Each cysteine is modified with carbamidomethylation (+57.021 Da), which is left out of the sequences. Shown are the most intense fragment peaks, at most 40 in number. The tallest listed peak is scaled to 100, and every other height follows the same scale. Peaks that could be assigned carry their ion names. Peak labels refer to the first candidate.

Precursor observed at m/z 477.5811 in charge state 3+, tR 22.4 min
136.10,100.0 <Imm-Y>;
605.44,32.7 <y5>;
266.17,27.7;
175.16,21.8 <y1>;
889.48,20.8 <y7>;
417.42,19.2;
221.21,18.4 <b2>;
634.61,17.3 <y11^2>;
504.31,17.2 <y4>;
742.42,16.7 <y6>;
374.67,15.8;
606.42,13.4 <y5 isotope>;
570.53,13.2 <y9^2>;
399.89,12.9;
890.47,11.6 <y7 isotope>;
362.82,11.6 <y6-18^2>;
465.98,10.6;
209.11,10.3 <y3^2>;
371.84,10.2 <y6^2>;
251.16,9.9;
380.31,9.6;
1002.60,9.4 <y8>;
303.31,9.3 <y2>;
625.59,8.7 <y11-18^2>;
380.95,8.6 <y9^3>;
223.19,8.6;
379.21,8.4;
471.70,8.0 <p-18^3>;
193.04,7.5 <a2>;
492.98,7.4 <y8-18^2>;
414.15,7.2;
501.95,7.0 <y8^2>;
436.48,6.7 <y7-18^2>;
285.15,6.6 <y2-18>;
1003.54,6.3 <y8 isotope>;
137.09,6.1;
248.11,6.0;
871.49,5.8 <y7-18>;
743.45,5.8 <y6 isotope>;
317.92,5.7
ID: YGAHLFHTSNKR
P(correct): 99%
Modifications: none
Elemental formula: C64H95N21O17
Monoisotopic mass: 1429.7215 Da
Precursor mass error: -0.0 ppm
Intensity explained: 74%
Cleavages seen: 11 of 11
Species: Mycolicibacterium smegmatis
Stretches of unproven order: none

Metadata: In terms of species, the sample is from Mycolicibacterium smegmatis. Whole-cell proteomics of Mycobacterium smegmatis wild type and a nagA deletion mutant grown in 7H9 medium to mid-exponential phase. The study asks how loss of the GlcNAc-6-P deacetylase NagA changes cell wall related protein abundance. The sample: material: whole cells; medium: Middlebrook 7H9; time: mid-exponential phase (OD600 0.8); genotype: nagA deletion mutant. Digest: trypsin. MS instrument: Orbitrap Fusion. Fragment tolerance: 0.5 m/z.